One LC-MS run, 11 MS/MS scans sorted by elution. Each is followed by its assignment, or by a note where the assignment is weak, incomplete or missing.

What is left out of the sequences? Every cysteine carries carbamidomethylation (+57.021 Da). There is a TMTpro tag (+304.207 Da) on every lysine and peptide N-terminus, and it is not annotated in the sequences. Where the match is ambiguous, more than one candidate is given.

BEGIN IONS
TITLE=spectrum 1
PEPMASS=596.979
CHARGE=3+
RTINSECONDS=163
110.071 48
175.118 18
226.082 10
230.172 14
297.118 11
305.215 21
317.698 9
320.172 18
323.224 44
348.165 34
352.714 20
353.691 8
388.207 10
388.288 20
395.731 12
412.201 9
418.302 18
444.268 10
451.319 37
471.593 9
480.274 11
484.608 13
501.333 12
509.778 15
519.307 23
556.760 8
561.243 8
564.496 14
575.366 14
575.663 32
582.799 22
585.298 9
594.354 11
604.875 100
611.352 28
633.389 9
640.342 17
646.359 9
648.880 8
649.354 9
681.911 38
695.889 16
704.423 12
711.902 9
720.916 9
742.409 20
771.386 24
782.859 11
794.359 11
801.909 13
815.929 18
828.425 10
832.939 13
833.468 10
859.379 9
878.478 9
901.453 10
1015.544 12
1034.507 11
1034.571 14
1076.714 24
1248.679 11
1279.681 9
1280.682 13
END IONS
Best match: LTNAENACCK 0.90
Intensity explained: 16% | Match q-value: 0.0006 | Source protein: Rap1 GTPase-activating protein 2 (RAP1GAP2, Q684P5) | Protein's organism: Homo sapiens | Residues whose order the peaks leave open: T2-N3, N6-A7
Peak assignments:
ion	m/z
y1	451.319
y2	611.352
y3	771.386
cleaved tag	305.215
b1	418.302
b4	704.423
b2-18	501.333
b5	833.468
b3	633.389

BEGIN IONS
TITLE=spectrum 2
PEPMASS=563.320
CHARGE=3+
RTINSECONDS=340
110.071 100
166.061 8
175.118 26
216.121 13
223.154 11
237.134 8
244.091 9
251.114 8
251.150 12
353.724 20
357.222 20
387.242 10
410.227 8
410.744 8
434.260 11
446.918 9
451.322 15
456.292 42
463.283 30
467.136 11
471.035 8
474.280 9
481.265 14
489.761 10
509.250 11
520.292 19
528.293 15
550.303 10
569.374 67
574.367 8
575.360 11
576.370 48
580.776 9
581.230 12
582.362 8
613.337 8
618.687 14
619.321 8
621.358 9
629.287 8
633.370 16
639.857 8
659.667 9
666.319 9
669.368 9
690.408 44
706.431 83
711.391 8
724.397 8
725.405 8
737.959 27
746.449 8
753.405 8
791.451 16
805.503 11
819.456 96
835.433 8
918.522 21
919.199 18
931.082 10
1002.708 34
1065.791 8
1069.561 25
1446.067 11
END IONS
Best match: SALNEVHLVVM(ox)R 0.99
Intensity explained: 56% | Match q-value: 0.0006 | Source protein: E3 ubiquitin-protein ligase UBR4 (UBR4, Q5T4S7) | Protein's organism: Homo sapiens | Residues whose order the peaks leave open: S1-A2, V9-M11
Peak assignments:
ion	m/z
immonium H	110.071
b5	819.456
y6-64	706.431
y5-64	569.374
b3	576.370
b4	690.408
y4-64	456.292
b2	463.283
y1	175.118
b6	918.522
y3-64	357.222
y4	520.292
y5	633.370
b7(2+)	528.293
y7-64	805.503
y11-18(2+)	639.857
y10(2+)	613.337
y6-17	753.405

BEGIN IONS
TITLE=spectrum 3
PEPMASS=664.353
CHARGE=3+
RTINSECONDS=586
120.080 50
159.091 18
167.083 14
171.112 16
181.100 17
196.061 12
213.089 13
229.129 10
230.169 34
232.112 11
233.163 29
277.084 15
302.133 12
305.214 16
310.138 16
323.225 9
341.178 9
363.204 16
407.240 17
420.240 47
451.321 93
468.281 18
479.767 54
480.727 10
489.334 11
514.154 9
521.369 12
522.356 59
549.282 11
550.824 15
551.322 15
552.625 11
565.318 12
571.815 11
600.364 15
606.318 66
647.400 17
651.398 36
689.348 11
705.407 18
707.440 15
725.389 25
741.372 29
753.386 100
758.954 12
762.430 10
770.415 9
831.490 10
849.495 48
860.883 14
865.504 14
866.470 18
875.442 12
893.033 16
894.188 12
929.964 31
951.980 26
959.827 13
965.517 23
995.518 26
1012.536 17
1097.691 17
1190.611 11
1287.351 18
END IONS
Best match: DWFIEM(ox)PTEAK 0.99
Intensity explained: 45% | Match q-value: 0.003 | Source protein: Microtubule-associated protein 2 (MAP2, P11137) | Protein's organism: Homo sapiens | Residues whose order the peaks leave open: P7-T8
Peak assignments:
ion	m/z
b3	753.386
y1	451.321
b2	606.318
y2	522.356
immonium F	120.080
y5	849.495
b1	420.240
y3	651.398
b5	995.518
a3	725.389
immonium W	159.091
b4	866.470
cleaved tag	305.214
internal-EM(ox)	277.084
internal-TEA	302.133
y5-18	831.490

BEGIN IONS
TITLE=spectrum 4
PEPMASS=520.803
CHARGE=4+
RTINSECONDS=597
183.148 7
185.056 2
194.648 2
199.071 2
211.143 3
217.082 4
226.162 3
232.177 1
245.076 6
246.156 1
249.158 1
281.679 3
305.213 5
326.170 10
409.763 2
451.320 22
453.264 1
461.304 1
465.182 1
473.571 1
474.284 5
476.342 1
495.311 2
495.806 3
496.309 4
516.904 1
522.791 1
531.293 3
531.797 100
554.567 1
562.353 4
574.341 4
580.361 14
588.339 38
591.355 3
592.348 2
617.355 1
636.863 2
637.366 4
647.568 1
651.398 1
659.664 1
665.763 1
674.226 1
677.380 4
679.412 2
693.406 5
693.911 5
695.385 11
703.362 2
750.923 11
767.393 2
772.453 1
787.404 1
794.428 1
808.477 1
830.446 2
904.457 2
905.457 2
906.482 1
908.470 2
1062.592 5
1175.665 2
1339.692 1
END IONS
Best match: RFPLEDIPLDEK 0.99
Intensity explained: 81% | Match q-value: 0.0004 | Source protein: 1-acyl-sn-glycerol-3-phosphate acyltransferase gamma (AGPAT3, Q9NRZ7) | Protein's organism: Homo sapiens | Residues whose order the peaks leave open: R1-L4
Peak assignments:
ion	m/z
b6(2+)	531.797
b7(2+)	588.339
y1	451.320
y2	580.361
b10(2+)	750.923
y3	695.385
internal-DIP	326.170
internal-PL-28	183.148
internal-ED	245.076
b9(2+)+i	693.911
b9(2+)	693.406
cleaved tag	305.213
b5(2+)	474.284
b6	1062.592
y2-18	562.353
internal-ED-28	217.082
y3-18	677.380
y1(2+)	226.162
b2-17	591.355
y2-18(2+)	281.679
internal-PL	211.143
b7	1175.665
b8(2+)	636.863
b4(2+)	409.763
y4	808.477
b6-18(2+)	522.791
y5(2+)	453.264

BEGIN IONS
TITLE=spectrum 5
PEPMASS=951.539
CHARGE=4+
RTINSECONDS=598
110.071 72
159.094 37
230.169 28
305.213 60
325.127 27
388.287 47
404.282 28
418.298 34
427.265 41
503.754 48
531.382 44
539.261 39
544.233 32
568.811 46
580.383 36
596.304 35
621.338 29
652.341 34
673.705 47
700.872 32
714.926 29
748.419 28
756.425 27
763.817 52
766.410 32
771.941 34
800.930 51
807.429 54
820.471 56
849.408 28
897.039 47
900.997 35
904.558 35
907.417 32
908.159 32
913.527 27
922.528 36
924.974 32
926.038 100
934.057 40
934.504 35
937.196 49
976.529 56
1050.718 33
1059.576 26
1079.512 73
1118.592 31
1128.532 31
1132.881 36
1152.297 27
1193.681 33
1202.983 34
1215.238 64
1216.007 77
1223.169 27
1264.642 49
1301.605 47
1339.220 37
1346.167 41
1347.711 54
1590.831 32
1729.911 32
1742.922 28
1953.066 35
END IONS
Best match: SQVETDDLILKPGVVHVIDVDRGEEK 0.60
Peak assignments:
ion	m/z
b11(2+)	926.038
b7	1079.512
immonium H	110.071
cleaved tag	305.213
y9-17	1347.711
y11(2+)	800.930
y7(2+)	568.811
y5	922.528
y15	1953.066
b4	748.419

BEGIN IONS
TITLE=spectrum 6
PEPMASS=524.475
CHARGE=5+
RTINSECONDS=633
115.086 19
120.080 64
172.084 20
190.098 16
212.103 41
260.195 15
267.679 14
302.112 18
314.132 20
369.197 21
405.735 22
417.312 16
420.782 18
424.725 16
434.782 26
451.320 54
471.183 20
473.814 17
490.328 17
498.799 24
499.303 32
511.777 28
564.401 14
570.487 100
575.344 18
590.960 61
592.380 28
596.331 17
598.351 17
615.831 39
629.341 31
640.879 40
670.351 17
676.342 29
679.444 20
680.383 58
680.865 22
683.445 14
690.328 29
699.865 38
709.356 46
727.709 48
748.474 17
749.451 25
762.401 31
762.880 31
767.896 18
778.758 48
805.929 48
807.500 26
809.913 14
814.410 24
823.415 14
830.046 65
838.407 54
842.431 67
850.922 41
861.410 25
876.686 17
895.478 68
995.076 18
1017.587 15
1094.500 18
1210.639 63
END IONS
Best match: KMEMEMEQVFEM(ox)K 0.99
Intensity explained: 13% | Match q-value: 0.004 | Source protein: Septin-7 (SEPTIN7, Q16181) | Protein's organism: Homo sapiens | Residues whose order the peaks leave open: K1-M2, M4-E5, M6-Q8, V9-E11
Peak assignments:
ion	m/z
immonium F	120.080
y1	451.320
b3(2+)	499.303
b5(2+)	629.341
b2(2+)	434.782
b8-18(2+)	814.410
y2	598.351
b8(2+)	823.415

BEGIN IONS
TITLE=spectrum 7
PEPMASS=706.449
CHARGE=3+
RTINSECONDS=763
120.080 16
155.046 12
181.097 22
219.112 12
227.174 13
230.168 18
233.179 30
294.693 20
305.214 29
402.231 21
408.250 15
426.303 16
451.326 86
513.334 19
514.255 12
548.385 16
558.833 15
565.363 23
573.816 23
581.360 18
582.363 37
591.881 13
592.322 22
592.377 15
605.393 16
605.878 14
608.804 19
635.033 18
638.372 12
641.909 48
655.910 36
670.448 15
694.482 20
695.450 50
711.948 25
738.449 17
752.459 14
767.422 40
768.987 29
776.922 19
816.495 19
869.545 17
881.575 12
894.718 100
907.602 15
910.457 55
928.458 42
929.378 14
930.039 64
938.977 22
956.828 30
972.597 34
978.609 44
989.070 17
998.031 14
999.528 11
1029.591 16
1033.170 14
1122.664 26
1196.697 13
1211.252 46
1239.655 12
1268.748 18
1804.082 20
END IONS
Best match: KLSSWVLLMK 0.90
Intensity explained: 16% | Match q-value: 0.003 | Source protein: Alpha-1-antitrypsin (SERPINA1, P01009) | Protein's organism: Homo sapiens | Residues whose order the peaks leave open: K1-W5, V6-L7
Peak assignments:
ion	m/z
y1	451.326
y3	695.450
y2	582.363
cleaved tag	305.214
b7(2+)	711.948
y5	907.602
b5(2+)	605.878

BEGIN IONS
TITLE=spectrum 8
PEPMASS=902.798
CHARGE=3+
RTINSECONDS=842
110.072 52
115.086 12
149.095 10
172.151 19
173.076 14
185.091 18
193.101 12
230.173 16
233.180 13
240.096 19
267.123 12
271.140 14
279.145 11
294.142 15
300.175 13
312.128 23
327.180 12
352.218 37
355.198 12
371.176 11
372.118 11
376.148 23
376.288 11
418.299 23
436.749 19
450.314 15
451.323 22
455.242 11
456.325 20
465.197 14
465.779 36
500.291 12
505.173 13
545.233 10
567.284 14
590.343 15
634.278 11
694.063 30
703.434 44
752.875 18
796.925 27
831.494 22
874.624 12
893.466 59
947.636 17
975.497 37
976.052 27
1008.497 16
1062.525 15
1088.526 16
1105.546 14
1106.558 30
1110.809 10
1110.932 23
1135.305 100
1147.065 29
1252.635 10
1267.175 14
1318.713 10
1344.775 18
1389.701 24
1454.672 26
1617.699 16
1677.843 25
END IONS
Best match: LDGLQVCNLHFPDYVLDEVR 0.90
Intensity explained: 24% | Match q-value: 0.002 | Source protein: Kelch-like protein 15 (KLHL15, Q96M94) | Protein's organism: Homo sapiens | Residues whose order the peaks leave open: D2-G3, V6-L9, Y14-R20
Peak assignments:
ion	m/z
y7	893.466
immonium H	110.072
b4	703.434
y11	1389.701
b1	418.299
internal-PDY	376.148
b5	831.494
y8	1008.497
y9-17	1088.526
b3	590.343
y9	1105.546
y10	1252.635

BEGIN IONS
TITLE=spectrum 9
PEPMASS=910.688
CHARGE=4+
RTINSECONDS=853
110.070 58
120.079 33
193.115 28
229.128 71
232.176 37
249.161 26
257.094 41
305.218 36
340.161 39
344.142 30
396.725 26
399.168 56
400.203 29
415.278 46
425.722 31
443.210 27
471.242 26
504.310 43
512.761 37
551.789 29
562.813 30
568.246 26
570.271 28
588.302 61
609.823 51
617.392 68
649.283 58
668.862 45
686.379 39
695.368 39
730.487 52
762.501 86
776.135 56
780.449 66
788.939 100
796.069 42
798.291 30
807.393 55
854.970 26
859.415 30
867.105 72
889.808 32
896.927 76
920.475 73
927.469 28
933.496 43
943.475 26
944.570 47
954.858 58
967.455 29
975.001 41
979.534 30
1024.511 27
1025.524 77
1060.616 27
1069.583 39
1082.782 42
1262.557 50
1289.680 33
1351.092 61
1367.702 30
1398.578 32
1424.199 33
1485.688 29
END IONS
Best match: ALGALVDNCAPGLCPDWEAWDPNQPVENAR 0.90
Intensity explained: 16% | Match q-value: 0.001 | Source protein: Filamin-C (FLNC, Q14315) | Protein's organism: Homo sapiens | Residues whose order the peaks leave open: A1-A4, V6-D7, N8-A10, P11-W20, N23-P25, V26-R30
Peak assignments:
ion	m/z
y2-17	229.128
b4	617.392
y5	588.302
b5	730.487
b7	944.570
y9(2+)	512.761
b10	1289.680
y10(2+)	570.271
y8	927.469
y9	1024.511

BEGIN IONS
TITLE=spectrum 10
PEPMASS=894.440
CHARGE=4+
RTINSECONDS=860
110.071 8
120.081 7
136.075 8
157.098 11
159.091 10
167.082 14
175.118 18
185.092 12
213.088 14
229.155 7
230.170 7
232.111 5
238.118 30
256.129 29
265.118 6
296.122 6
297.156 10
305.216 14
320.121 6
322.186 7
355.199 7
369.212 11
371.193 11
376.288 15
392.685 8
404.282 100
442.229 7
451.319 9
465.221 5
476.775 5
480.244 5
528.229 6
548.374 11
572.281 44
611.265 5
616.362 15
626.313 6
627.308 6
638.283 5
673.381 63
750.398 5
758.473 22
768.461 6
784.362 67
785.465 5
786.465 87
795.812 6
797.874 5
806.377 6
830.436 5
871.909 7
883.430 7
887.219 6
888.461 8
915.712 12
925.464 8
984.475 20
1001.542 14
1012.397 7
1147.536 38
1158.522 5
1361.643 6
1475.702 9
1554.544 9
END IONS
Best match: VPDGLPSALEQLYM(ox)EHNNVYTVPDSYFR 0.90
Intensity explained: 78% | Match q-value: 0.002 | Source protein: Fibromodulin (FMOD, Q06828) | Protein's organism: Homo sapiens | Residues whose order the peaks leave open: P2-D3, P6-E15, H16-V19, P23-D24, S25-Y26
Peak assignments:
ion	m/z
b1	404.282
b5	786.465
y6	784.362
b4	673.381
y4	572.281
y9	1147.536
internal-PSA-18	238.118
internal-PSA	256.129
a5	758.473
y8	984.475
y1	175.118
b3	616.362
a1	376.288
internal-PS-18	167.082
internal-PD	213.088
cleaved tag	305.216
internal-PS	185.092
internal-LPSA	369.212
internal-LEQ	371.193
internal-PS-28	157.098
immonium Y	136.075
y6(2+)	392.685
immonium H	110.071
immonium F	120.081
internal-ALEQ	442.229
y7	883.430
y2	322.186
internal-GLPS	355.199
internal-PSALEQ	626.313
y13(2+)	806.377
b5-18	768.461
internal-YT	265.118
y13-17(2+)	797.874
internal-PDGLP	480.244
internal-HNNV	465.221

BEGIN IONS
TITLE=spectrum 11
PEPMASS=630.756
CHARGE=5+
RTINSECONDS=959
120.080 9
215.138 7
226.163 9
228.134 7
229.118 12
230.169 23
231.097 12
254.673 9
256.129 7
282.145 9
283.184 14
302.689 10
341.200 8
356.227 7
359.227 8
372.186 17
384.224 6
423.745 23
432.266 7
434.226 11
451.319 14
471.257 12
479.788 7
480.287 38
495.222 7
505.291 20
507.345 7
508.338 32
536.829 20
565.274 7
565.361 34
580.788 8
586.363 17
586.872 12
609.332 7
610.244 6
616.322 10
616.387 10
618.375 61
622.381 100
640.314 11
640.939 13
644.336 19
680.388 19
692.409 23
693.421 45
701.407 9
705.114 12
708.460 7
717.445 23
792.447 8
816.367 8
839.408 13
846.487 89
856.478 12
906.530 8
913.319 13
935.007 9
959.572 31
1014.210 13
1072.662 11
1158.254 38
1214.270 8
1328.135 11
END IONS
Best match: AELVEIIVETEAQTGVSGINVAGGGK 0.90
Intensity explained: 51% | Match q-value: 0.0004 | Source protein: Periaxin (PRX, Q9BXM0) | Protein's organism: Homo sapiens | Residues whose order the peaks leave open: A1-E2, V8-I19, N20-V21
Peak assignments:
ion	m/z
y4	622.381
b5	846.487
b3	618.375
y5	693.421
y3	565.361
y2	508.338
b6	959.572
b4	717.445
b2	505.291
internal-SGIN	372.186
y3(2+)	283.184
y1	451.319
internal-VE	229.118
internal-ET	231.097
b7	1072.662
y1(2+)	226.163
y2(2+)	254.673
y7	906.530
internal-IN	228.134
internal-GINV	384.224

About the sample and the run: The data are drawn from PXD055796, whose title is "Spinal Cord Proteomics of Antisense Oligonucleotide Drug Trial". Organism: Homo sapiens. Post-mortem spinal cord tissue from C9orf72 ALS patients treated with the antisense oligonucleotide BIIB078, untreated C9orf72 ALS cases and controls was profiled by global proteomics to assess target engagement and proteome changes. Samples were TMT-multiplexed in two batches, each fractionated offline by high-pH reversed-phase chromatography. Sample details: run type: fraction series; material: spinal cord tissue; extract: high-pH reversed-phase peptide fraction; fraction: 86. Protease: trypsin. Instrument: Orbitrap Astral; fragmentation: HCD.